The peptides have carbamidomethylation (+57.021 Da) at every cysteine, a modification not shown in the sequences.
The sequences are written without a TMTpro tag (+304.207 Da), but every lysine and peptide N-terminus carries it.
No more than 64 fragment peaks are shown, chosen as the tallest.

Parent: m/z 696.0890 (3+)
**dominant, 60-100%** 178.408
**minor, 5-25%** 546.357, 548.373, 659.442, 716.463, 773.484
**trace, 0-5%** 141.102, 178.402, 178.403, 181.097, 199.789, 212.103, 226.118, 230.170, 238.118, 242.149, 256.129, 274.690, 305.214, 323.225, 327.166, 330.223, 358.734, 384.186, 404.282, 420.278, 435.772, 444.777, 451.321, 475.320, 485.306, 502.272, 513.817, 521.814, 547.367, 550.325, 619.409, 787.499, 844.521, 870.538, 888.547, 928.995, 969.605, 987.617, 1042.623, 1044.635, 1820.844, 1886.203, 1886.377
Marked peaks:
| m/z | ion |
|---|---|
| 451.321 | y1 |
| 548.373 | y2 |
| 274.690 | y2^2 |
| 619.409 | y3 |
| 716.463 | y4 |
| 358.734 | y4^2 |
| 773.484 | y5 |
| 844.521 | y6 |
| 1042.623 | y8 |
| 521.814 | y8^2 |
| 550.325 | y9^2 |
| 404.282 | b1 |
| 475.320 | b2 |
| 546.357 | b3 |
| 659.442 | b4 |
| 787.499 | b5 |
| 888.547 | b6 |
| 987.617 | b7 |
| 1044.635 | b8 |
| 870.538 | b6-H2O |
| 969.605 | b7-H2O |
| 226.118 | internal AGP |
| 238.118 | internal GPT-H2O |
| 242.149 | internal LQ |
| 256.129 | internal GPT |
| 327.166 | internal GPTA |
| 305.214 | intact tag |
What it could be:
1) VAALQTVGPTAGPAPK - very high, 99%
Mods: only the fixed ones
Elemental formula: C82[13C]14H162N20[15N]4O26
Theoretical neutral mass: 2085.2443 Da
Share of listed intensity explained: 45%
Bond coverage: 14 of 15
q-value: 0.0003
From protein: Uncharacterized protein KIAA2013 (KIAA2013, Q8IYS2)
Residues: 215-230
Taxon: Homo sapiens
Order not shown by the fragments: P9-T10

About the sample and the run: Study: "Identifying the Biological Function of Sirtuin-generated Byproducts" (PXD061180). Sample species: Homo sapiens. Conditions of this sample: strain: HCT116; material: cell lysate; extract: soluble fraction after 48-58 °C heat gradient; multiplexed treatments: water control, O-acetyl-ADP-ribose, ADP-ribose, nicotinamide, NAD, AMP (1 mM each). Proteins were cut into peptides with trypsin. Precursors were fragmented using HCD; instrument: Orbitrap Fusion Lumos.